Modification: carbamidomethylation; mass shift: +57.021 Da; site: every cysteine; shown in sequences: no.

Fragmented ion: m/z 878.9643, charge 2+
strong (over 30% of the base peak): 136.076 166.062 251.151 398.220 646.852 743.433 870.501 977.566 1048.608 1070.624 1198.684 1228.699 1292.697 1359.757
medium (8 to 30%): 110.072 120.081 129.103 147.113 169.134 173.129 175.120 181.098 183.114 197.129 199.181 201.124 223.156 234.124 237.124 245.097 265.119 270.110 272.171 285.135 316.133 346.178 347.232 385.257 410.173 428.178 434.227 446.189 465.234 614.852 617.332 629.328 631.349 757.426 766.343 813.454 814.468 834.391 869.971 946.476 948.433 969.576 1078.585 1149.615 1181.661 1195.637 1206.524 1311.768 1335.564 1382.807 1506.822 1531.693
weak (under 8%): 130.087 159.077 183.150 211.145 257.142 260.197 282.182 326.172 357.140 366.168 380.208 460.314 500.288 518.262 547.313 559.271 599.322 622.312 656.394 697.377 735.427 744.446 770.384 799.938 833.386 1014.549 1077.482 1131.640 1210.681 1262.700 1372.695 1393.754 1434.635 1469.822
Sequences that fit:
1) VTYTPM[Oxidation]APGSYLISIK: high
Theoretical neutral mass: 1755.9117 Da | Explained intensity: 30% | Bond coverage: 10 of 15 | Protein's organism: Homo sapiens | Residues whose order the peaks leave open: V1-T2, P8-L12
Identified fragments:
m/z 977.566: y9
m/z 136.076: immonium Y
m/z 1292.697: y12
m/z 646.852: y12²⁺
m/z 1228.699: y12-CH4SO
m/z 1048.608: y10
m/z 346.178: b3-H2O
m/z 201.124: b2
m/z 316.133: PM[Oxidation]A internal
m/z 147.113: y1
m/z 129.103: y1-H2O
m/z 173.129: a2
m/z 347.232: y3
m/z 631.349: PGSYLI internal
m/z 1195.637: y11
m/z 614.852: y12-CH4SO²⁺
m/z 465.234: b4
m/z 183.114: b2-H2O
m/z 130.087: y1-NH3
m/z 518.262: PGSYL internal
m/z 697.377: y13²⁺
m/z 460.314: y4
m/z 1131.640: y11-CH4SO
m/z 366.168: TYT internal
m/z 260.197: y2
m/z 1393.754: y13

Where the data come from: The analysed material came from Homo sapiens. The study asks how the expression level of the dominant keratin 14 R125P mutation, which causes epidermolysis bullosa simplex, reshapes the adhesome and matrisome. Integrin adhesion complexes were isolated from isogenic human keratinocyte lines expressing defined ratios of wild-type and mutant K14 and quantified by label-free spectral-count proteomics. The sample: material: integrin adhesion complexes from keratinocytes; time: 72 h culture; extract: DTBP-crosslinked integrin adhesion complex isolation, in-gel trypsin digestion. Proteins were digested with trypsin. Instrument | Q Exactive HF.